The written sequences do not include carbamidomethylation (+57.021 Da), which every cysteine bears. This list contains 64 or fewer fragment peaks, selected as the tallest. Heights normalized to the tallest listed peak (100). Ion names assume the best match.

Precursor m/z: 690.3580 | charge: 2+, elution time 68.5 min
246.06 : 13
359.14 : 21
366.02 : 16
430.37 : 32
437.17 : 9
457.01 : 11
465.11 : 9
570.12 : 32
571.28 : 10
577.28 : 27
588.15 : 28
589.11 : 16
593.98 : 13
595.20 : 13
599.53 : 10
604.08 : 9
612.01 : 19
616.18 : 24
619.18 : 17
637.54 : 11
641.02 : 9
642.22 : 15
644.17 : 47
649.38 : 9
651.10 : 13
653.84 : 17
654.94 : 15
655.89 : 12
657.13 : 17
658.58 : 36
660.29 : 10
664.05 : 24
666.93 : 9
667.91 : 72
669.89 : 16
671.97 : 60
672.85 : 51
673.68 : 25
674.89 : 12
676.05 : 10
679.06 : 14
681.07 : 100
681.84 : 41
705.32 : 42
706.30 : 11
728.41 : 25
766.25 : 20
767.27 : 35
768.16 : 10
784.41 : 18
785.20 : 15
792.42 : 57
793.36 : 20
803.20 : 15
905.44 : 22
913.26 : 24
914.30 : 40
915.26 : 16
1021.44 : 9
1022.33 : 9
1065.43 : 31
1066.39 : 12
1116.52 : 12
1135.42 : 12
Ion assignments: 246.06 y2 +AR; 359.14 y3 +I; 430.37 y4 +A; 577.28 y5 +F; 705.32 y7 +GA; 792.42 y8 +S; 905.44 y9 +L; 1065.43 y10 +C; 588.15 b6; 803.20 b9 +SGA; 1021.44 b11 +FA; 570.12 b6-H2O; 657.13 b7-H2O; 1116.52 b12-H2O; 681.07 p-H2O^2; 571.28 b6-H2O 13C; 706.30 y7 13C; 793.36 y8 13C; 1066.39 y10 13C
Proposed sequence: AATACLSGAFAIAR
Confidence: 99%
Lower-ranked matches: nothing close
Mods: only the fixed ones
Share of listed intensity explained: 36%
Bonds covered: 8 of 13
Protein: Malate dehydrogenase, mitochondrial (PMACD_LOCUS9690, A0A821U3H3)
Location: 255-268
Measured neutral mass: 1378.701 Da
Order taken from the database: A1-A4, G8-A9, A13-R14

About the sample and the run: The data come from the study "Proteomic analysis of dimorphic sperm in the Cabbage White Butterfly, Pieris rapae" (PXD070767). The sample material stems from Pieris rapae rapae. The proteins underwent trypsin digestion. MS/MS on Orbitrap Fusion Lumos, fragmentation by CID. The fragment scans are low resolution (about ±0.5 m/z).